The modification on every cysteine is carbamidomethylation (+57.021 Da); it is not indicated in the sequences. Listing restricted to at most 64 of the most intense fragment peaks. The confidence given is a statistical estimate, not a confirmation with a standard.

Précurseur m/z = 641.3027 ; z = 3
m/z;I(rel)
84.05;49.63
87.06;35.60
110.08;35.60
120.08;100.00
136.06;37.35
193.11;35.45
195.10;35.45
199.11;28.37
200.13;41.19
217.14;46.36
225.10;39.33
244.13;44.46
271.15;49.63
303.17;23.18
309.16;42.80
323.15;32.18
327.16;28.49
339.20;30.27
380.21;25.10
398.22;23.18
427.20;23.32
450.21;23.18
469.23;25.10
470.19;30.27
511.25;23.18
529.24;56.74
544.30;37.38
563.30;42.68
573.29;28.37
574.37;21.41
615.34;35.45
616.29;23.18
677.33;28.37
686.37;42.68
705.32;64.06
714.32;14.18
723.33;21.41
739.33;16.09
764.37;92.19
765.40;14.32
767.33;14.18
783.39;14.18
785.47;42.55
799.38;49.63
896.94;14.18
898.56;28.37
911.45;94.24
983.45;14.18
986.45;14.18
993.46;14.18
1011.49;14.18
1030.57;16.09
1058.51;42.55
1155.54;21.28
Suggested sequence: EEGGRHTPFFSNYRPQ, 99%
PTMs: none | Elemental formula: C85H120N26O26 | Monoisotopic mass: 1920.8867 Da | Mass error: -0.2 ppm | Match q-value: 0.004 | Neutral mass: 1920.886 Da | Stretches of unproven order: E2-R5, H6-T7, Y13-R14, P15-Q16
Peak annotations: y2 at 244.13; y4 at 563.30; y5 at 677.33; y6 at 764.37; y7 at 911.45; y8 at 1058.51; y9 at 1155.54; y15^2 at 896.94; b5 at 529.24; b7 at 767.33; b9-H2O at 993.46; imm. E-H2O at 84.05; imm. F at 120.08

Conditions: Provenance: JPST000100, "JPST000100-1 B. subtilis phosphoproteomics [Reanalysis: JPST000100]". Sample organism: Bacillus subtilis. The sample: extract: phosphopeptide enrichment. Cleavage enzyme: trypsin. Instrument = TripleTOF 5600.